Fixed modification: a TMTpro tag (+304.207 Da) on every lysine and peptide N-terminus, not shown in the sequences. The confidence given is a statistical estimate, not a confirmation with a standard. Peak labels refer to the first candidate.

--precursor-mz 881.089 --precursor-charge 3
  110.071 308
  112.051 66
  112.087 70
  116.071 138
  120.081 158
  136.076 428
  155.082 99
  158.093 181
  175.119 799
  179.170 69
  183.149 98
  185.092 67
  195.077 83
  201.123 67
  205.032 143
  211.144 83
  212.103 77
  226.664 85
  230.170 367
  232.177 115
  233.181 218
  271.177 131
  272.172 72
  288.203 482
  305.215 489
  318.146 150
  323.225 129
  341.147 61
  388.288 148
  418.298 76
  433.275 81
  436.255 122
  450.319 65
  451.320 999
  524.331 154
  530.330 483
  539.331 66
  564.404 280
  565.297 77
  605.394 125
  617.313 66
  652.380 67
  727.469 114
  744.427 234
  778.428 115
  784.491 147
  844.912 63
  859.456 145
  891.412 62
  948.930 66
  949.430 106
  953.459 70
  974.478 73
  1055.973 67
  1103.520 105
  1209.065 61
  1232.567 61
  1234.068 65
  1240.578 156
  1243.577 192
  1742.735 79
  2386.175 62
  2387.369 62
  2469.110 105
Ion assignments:
mz,ion
112.087,imm. R-NH3
158.093,y1-NH3+
175.119,y1+
271.177,y2-NH3+
288.203,y2+
305.215,cleaved tag
436.255,b1+
530.330,y4+
565.297,b2+
744.427,y6+
859.456,y7+
891.412,b13++
948.930,b14++
949.430,b14++ isotope
953.459,b6+
974.478,y8+
1055.973,b16++
1103.520,y9+
1232.567,y10+
Leading candidate: METASELGREEEDDVDLELR selected as M+1 (confidence 90%)
Modifications: only the fixed ones
Share of listed intensity explained: 37%
From protein: Pre-mRNA-splicing factor SYF1 (XAB2, Q9HCS7)
Taxon: Homo sapiens
Precursor neutral mass: 2640.245 Da (M+1 peak)
Order not shown by the fragments: T3-E6, L7-E10, V15-D16, L17-E18

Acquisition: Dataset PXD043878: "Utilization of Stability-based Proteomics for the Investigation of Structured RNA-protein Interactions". Organism of origin: Homo sapiens. LNCaP nuclear lysates treated with RNA ligands; SPROX, TPP or triple helix pulldown; iFASP digestion, TMT 16-plex labelling, offline C18 cleanup; LC-MS/MS on Orbitrap Exploris 480. Recorded for this sample: strain: LNCaP; material: nuclear lysate. The protein sample was treated with trypsin for digestion. For these measurements the instrument was Orbitrap Exploris 480 and fragmentation was done by HCD.